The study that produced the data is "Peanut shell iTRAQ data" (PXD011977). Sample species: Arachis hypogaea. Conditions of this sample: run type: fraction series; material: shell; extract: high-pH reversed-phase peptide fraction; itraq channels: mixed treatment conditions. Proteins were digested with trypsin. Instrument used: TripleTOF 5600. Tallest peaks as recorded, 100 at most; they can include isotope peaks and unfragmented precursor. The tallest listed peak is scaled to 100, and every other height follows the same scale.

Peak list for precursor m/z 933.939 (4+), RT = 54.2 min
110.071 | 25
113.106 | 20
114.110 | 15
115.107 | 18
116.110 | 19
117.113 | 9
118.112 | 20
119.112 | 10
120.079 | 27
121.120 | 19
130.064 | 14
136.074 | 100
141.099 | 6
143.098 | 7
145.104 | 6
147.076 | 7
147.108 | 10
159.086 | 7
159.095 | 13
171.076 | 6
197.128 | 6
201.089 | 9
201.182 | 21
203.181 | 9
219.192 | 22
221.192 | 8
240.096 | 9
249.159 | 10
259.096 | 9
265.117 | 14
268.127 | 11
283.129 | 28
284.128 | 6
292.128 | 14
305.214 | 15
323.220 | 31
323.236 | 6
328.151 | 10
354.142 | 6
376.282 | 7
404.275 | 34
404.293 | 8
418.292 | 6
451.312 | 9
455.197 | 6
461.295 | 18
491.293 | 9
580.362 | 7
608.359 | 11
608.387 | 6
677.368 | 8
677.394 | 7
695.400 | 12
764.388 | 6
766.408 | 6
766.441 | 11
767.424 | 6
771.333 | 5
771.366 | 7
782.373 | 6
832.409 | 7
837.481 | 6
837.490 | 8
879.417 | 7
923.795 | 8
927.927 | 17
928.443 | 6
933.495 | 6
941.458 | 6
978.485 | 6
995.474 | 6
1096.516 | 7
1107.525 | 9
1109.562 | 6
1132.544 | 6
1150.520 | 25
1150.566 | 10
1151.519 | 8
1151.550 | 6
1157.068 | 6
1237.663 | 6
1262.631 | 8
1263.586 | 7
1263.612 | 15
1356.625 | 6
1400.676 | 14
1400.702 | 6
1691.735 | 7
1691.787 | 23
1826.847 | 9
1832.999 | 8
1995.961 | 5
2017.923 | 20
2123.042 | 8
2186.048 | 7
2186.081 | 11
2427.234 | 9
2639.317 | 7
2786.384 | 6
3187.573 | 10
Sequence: [+304.2054]-WTGDDVGDLHYQYYPVVPSTVEQEMAEATGA (0.90)
Elemental formula: C159[13C]7H242N39[15N]O56S; Calculated monoisotopic mass: 3731.7244 Da; Share of listed intensity explained: 40%; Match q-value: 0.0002; Neutral mass: 3731.727 Da; Order taken from the database: T2-D4, G7-D8, P15-V16, P18-T29, G30-A31
Peak identities:
- 147.076: y2
- 491.293: b1
- 764.388: b4
- 879.417: b5
- 978.485: b6
- 1150.520: b8
- 1263.612: b9
- 1400.676: b10
- 782.373: b11²⁺
- 1691.787: b12
- 927.927: b13²⁺
- 2017.923: b14
- 1107.525: b16²⁺
- 1157.068: b17²⁺
- 110.071: immonium H
- 136.074: immonium Y
- 159.095: immonium W
- 305.214: intact tag
- 113.106: reporter ion
- 114.110: reporter ion
- 115.107: reporter ion
- 116.110: reporter ion
- 117.113: reporter ion
- 118.112: reporter ion
- 119.112: reporter ion
- 121.120: reporter ion
- 1151.519: b8 isotope